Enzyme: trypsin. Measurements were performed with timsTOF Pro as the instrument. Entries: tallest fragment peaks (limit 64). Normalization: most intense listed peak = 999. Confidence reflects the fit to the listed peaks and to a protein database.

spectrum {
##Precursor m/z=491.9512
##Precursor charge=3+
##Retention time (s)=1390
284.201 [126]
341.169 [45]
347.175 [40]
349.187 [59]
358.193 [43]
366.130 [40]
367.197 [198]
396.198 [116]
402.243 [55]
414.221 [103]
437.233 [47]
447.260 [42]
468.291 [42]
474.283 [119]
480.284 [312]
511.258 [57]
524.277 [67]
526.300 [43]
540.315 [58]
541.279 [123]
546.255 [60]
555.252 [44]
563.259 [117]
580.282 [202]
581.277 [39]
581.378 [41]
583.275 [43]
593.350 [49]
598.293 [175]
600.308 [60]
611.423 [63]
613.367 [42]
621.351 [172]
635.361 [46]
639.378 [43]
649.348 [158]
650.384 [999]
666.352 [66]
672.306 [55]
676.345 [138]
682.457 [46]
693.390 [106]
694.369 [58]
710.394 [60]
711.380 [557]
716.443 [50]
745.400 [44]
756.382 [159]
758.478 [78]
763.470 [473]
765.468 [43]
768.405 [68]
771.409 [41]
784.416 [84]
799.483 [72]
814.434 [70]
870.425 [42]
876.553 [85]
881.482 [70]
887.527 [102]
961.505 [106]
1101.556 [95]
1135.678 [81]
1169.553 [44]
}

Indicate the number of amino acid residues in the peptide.
The peptide is 14 residues long.

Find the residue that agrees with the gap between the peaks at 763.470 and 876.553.
For a gap of 113.083, the match is leucine or isoleucine (L/I), with residue mass 113.084.

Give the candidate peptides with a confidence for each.
#1 GNKNPSLLGILYGK: secure

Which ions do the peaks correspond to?
y6 at 650.384, b7 at 711.380, y7 at 763.470, y4 at 480.284, b6-H2O at 580.282, y3 at 367.197, b6 at 598.293, b4-H2O at 396.198, y8 at 876.553, b9 at 881.482, y3-H2O at 349.187, b5 at 511.258, int GILY at 447.260

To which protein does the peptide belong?
1-acyl-sn-glycerol-3-phosphate acyltransferase gamma (Agpat3, Q9D517), residues 234 to 247.

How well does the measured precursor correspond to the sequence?
Calc. m/z 491.9523, error -2.3 ppm.